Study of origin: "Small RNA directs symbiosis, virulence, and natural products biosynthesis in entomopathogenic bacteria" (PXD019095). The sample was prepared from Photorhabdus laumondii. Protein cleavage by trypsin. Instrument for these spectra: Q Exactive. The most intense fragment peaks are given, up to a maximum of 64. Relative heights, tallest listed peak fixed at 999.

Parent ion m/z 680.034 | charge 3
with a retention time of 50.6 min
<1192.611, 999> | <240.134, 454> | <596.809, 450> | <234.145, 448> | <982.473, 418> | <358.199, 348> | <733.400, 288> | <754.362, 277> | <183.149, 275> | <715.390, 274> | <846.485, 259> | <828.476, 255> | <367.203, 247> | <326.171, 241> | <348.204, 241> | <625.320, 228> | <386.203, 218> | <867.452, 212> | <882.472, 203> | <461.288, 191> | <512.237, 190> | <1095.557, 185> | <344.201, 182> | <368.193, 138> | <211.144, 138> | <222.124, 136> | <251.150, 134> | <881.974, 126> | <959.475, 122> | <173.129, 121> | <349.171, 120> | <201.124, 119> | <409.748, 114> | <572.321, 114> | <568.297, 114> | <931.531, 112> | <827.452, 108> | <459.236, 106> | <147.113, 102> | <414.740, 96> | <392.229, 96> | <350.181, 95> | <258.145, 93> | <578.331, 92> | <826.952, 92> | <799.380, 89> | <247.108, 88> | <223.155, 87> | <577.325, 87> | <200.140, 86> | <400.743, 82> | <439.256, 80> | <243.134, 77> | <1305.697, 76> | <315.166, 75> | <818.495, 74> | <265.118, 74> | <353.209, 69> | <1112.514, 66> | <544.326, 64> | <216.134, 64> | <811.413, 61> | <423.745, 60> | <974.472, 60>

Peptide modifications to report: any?
No, none.

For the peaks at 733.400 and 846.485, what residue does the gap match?
A difference of 113.085 is observed; it matches leucine or isoleucine (L/I), residue mass 113.084.

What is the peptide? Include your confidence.
EKQPLHIPLDIELYDSK
Assignment confidence: very high
Other candidates: none

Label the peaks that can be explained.
y1 147.113, y2 234.145, y3 349.171, y4 512.237, y5 625.320, y6 754.362, y7 867.452, y8 982.473, y9 1095.557, y10 1192.611, y10++ 596.809, y11 1305.697, y14++ 826.952, b2 258.145, b3 386.203, b6 733.400, b6++ 367.203, b7 846.485, b7++ 423.745, y2-H2O 216.134, y15-H2O++ 881.974, y15-NH3++ 882.472, b2-H2O 240.134, b3-H2O 368.193, b5-H2O 578.331, b6-H2O 715.390, b7-H2O 828.476, b7-H2O++ 414.740, b10-H2O++ 577.325, a7 818.495, int PL-CO 183.149, int PL 211.144, int LH-CO 223.155, int IE 243.134, int LH 251.150, int PLD 326.171, int PLH 348.204, int IPLD 439.256, int PLHI 461.288, int PLDIE 568.297, y14++ iso1 827.452